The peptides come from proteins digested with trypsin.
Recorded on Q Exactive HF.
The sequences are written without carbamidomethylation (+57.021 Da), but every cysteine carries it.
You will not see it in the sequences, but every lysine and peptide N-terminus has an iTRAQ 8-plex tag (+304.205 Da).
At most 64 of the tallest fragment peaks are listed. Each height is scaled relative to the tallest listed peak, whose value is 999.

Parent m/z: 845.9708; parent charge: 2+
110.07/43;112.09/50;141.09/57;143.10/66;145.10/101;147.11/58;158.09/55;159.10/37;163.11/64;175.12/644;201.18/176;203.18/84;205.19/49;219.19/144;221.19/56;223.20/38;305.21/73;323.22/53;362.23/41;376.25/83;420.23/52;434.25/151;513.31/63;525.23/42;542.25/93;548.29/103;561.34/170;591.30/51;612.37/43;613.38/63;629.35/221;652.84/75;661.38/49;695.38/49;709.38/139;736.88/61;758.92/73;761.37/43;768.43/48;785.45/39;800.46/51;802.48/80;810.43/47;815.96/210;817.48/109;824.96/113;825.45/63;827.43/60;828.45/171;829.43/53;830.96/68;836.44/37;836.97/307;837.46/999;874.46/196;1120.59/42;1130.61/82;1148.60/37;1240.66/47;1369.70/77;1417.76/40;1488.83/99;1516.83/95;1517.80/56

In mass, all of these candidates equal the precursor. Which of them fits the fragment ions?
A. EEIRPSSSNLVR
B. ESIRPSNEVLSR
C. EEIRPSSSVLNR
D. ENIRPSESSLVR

Option D.

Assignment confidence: 0.99
Identified fragments: 112.09 = immonium R-NH3; 158.09 = y1-NH3; 175.12 = y1; 434.25 = b1; 548.29 = b2; 561.34 = y5; 629.35 = y11^2; 652.84 = b9^2; 661.38 = b3; 709.38 = b10^2; 758.92 = b11^2; 800.46 = b4-NH3; 817.48 = b4; 836.97 = p-H2O^2; 837.46 = p-NH3^2; 874.46 = y8; 1130.61 = b7; 1240.66 = y11-NH3; 1417.76 = b10; 1488.83 = a11; 1516.83 = b11